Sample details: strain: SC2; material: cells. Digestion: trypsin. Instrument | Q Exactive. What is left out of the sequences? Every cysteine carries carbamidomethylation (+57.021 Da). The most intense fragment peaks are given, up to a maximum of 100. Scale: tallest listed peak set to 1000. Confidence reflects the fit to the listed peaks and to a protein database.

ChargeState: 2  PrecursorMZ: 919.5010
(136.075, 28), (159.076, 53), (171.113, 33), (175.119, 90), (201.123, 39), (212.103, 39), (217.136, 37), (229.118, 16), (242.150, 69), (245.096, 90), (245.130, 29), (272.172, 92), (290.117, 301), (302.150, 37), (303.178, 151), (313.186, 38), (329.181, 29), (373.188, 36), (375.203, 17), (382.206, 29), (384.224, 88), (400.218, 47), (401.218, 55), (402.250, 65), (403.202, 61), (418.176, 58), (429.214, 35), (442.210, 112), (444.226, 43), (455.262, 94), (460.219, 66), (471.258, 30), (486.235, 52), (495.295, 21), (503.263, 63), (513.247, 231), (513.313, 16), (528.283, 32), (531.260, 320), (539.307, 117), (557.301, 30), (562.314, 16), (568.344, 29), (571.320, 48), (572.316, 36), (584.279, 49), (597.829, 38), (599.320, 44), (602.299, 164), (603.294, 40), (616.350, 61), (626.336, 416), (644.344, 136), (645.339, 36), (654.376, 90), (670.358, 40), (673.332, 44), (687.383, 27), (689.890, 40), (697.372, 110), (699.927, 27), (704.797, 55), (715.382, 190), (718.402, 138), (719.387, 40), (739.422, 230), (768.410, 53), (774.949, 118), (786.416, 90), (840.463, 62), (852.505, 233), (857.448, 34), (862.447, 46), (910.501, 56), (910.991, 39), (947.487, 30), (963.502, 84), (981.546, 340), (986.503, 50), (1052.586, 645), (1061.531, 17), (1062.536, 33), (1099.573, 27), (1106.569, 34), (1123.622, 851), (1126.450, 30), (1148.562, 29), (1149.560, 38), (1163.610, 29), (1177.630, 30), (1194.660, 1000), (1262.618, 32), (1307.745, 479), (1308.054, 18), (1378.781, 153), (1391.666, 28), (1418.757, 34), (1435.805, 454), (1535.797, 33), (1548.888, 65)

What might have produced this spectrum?
SAMLGALAAAEIISHVGAR (99%)

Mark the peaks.
b2 at 159.076; internal-LG at 171.113; y1 at 175.119; internal-IS at 201.123; internal-ML-CO at 217.136; internal-LGA at 242.150; internal-ML at 245.130; b3 at 290.117; y3 at 303.178; internal-GALA at 313.186; internal-AMLG at 373.188; a4 at 375.203; y4 at 402.250; b4 at 403.202; b5-H2O at 442.210; b5 at 460.219; a6 at 503.263; b6-H2O at 513.247; b6 at 531.260; y5 at 539.307; y11 2+ at 562.314; y12 2+ at 597.829; a7 at 616.350; y6 at 626.336; b7 at 644.344; y13 2+ at 654.376; a8 at 687.383; y14 2+ at 689.890; b8-H2O at 697.372; b8 at 715.382; y15 2+ at 718.402; y7 at 739.422; b16 2+ at 768.410; y16 2+ at 774.949; b9 at 786.416; y17 2+ at 840.463; y8 at 852.505; b10 at 857.448; prec-H2O 2+ at 910.501; prec-NH3 2+ at 910.991; y9 at 981.546; b11 at 986.503; y10 at 1052.586; b12 at 1099.573; y11 at 1123.622; y12-NH3 at 1177.630; y12 at 1194.660; y13 at 1307.745; y14 at 1378.781; b15-H2O at 1418.757; y15 at 1435.805; y16 at 1548.888